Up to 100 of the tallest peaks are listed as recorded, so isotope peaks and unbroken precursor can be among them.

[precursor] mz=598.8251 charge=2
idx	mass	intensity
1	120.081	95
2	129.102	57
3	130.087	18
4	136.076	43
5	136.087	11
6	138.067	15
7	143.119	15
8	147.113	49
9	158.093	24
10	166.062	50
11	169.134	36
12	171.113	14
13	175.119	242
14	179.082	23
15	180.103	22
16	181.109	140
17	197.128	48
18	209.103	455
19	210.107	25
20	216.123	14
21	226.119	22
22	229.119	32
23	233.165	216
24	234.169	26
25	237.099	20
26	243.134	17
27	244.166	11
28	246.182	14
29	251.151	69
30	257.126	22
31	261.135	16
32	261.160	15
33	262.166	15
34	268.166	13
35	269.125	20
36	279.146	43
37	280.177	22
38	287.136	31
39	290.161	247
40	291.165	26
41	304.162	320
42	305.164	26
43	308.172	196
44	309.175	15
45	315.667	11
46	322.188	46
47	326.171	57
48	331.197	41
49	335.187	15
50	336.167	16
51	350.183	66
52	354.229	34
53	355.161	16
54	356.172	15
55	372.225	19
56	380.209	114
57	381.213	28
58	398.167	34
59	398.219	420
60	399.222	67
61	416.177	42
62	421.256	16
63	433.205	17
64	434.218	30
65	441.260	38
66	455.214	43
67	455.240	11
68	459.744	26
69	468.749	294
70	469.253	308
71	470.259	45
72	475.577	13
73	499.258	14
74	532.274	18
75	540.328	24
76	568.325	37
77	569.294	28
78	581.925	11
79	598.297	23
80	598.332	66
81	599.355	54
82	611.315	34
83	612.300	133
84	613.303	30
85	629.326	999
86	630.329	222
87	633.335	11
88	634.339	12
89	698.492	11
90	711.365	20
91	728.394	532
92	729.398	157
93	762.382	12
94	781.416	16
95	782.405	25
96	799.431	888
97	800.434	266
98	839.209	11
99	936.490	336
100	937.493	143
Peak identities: 120.081: imm. F, 143.119: internal AV-CO, 158.093: y1-NH3+, 169.134: internal VP-CO, 171.113: internal AV, 175.119: y1+, 181.109: internal HA-CO, 197.128: internal VP, 209.103: internal HA, 210.107: internal HA isotope, 229.119: internal VE, 233.165: a2+, 234.169: a2+ isotope, 251.151: internal IH, 261.160: b2+, 268.166: internal AVP, 287.136: y2-NH3+, 304.162: y2+, 305.164: y2+ isotope, 308.172: internal HAV, 309.175: internal HAV isotope, 322.188: internal IHA, 326.171: internal PVE, 380.209: b3-H2O+, 381.213: b3-H2O+ isotope, 398.219: b3+, 399.222: b3+ isotope, 416.177: y3-NH3+, 421.256: internal IHAV, 433.205: y3+, 441.260: a4+, 455.214: internal PVEE, 459.744: y8-H2O++, 468.749: y8++, 469.253: b4+, 470.259: b4+ isotope, 532.274: y4+, 540.328: a5+, 568.325: b5+, 611.315: y5-H2O+, 612.300: y5-NH3+, 613.303: y5-NH3+ isotope, 629.326: y5+, 630.329: y5+ isotope, 711.365: y6-NH3+, 728.394: y6+, 729.398: y6+ isotope, 781.416: y7-H2O+, 782.405: y7-NH3+, 799.431: y7+, 800.434: y7+ isotope, 936.490: y8+, 937.493: y8+ isotope
Best hit: FIHAVPVEER [0.99]
Modifications: none; Elemental formula: C55H85N15O15; Calculated monoisotopic mass: 1195.6350 Da; Matched intensity: 85%; Protein match: Heterogeneous nuclear ribonucleoprotein U-like protein 2 (HNRNPUL2, Q1KMD3); Location: 430-439; Protein's organism: Homo sapiens

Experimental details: The sample derives from Homo sapiens. The sample: clinical group: histologically normal; time: adult; material: monocytes; extract: basic reversed-phase peptide fractionation; method: basic reversed-phase fractionation, LTQ Orbitrap Elite; fraction: 27. Method used for fragmentation: HCD.